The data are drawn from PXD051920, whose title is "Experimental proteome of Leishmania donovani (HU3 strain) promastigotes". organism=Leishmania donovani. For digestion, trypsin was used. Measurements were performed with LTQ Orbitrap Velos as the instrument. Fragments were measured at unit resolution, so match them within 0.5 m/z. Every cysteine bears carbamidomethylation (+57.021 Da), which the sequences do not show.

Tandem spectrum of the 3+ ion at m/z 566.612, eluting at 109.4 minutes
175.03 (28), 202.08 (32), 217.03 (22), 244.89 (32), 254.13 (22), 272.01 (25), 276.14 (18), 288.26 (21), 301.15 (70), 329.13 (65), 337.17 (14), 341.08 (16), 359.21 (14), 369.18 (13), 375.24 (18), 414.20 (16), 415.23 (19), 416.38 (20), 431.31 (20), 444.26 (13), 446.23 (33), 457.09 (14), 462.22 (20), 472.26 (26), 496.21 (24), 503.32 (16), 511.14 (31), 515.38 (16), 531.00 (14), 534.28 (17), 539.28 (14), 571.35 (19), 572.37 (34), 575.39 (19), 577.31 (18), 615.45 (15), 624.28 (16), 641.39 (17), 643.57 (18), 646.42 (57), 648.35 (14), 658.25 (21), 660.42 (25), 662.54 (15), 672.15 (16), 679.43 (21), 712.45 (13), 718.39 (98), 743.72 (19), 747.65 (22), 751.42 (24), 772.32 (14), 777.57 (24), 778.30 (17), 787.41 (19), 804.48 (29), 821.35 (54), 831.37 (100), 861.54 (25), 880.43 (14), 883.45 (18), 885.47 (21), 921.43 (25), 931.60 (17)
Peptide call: DEENALTHAAAEASIR
Reliability: firm, 99%
Theoretical neutral mass: 1696.8016 Da; Matched intensity: 16%; Bond coverage: 7 of 15; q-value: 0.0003; Order not shown by the fragments: D1-E2, E3-L6, T7-A10, S14-I15
Matched peaks:
| m/z | ion |
|---|---|
| 175.03 | y1 |
| 217.03 | a2 |
| 244.89 | b2 |
| 288.26 | y2 or y5²⁺ |
| 375.24 | y3 |
| 446.23 | y4 |
| 575.39 | y5 |
| 646.42 | y6 |
| 662.54 | b13²⁺ |
| 672.15 | b6 |